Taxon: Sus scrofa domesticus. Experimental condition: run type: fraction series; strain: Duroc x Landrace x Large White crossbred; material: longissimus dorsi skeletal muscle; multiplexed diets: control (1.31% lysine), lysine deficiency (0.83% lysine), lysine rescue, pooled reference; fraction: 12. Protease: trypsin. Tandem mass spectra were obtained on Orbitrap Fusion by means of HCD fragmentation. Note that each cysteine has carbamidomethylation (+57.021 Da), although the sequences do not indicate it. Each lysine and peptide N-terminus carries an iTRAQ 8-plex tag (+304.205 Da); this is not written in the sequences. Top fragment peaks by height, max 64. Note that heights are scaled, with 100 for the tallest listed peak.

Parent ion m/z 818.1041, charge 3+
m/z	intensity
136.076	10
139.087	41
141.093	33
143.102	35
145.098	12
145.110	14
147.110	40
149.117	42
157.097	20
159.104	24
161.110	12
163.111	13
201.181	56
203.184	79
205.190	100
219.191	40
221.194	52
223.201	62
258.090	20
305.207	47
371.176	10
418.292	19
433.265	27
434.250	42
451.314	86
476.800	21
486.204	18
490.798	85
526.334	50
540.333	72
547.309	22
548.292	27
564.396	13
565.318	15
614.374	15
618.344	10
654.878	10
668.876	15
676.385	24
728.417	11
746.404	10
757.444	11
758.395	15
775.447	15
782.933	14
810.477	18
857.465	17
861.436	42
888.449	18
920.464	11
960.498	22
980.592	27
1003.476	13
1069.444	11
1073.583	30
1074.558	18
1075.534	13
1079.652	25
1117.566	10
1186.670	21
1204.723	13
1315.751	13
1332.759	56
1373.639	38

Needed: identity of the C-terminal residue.
Lysine, i.e. K.

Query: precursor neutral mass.
2451.290 Da. Working: subtract the proton mass 1.00728 from the m/z, then multiply by 3.

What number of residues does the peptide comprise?
12 residues in total.

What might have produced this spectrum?
ENKVPCLDCNYK
Match probability: 99%

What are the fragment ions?
- 136.08: Y immonium
- 434.25: b1
- 451.31: y1
- 490.80: b3++
- 540.33: b4++
- 548.29: b2
- 614.37: y2
- 668.88: b6++
- 728.42: y3
- 782.93: b8++
- 888.45: y4
- 980.59: b3
- 1003.48: y5
- 1079.65: b4
- 1373.64: y8

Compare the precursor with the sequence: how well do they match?
-4.6 ppm, based on a calculated m/z of 818.1079.

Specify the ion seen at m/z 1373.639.
m/z 1373.639, ion y8, the last 8 residues (PCLDCNYK), charge 1+.